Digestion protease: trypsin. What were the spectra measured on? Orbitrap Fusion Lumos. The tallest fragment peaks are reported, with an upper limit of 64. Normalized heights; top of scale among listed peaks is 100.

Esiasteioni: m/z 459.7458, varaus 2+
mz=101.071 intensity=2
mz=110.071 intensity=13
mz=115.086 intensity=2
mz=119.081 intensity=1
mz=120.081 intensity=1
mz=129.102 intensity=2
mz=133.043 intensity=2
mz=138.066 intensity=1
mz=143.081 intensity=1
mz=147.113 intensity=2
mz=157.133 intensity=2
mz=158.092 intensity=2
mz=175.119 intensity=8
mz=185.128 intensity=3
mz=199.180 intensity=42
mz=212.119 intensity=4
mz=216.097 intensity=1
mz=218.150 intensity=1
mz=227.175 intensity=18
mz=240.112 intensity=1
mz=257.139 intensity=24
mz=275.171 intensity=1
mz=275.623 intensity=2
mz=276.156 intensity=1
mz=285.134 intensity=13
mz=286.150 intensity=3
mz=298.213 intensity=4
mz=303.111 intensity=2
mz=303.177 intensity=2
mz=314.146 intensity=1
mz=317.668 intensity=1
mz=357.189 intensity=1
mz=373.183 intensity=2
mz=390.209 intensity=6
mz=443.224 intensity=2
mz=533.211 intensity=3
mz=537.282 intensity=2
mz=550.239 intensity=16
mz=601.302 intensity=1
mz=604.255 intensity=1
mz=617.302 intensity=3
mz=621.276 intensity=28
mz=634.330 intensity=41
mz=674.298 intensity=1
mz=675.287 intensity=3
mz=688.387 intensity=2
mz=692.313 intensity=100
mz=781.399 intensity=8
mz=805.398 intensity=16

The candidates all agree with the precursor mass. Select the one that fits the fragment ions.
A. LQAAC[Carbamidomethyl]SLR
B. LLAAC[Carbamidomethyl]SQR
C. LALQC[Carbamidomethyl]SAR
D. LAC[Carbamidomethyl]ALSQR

Answer: B

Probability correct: 99%
Fragment assignments: 175.119: y1, 303.177: y2, 390.209: y3, 550.239: y4, 275.623: y4 2+, 621.276: y5, 692.313: y6, 805.398: y7, 227.175: b2, 298.213: b3, 158.092: y1-NH3, 286.150: y2-NH3, 373.183: y3-NH3, 533.211: y4-NH3, 604.255: y5-NH3, 674.298: y6-H2O, 675.287: y6-NH3, 199.180: a2, 115.086: AA-CO internal, 143.081: AA internal, 157.133: LA-CO internal, 185.128: LA internal, 216.097: SQ internal, 303.111: AAC[Carbamidomethyl] internal, 101.071: imm(Q), 133.043: imm(C(cam))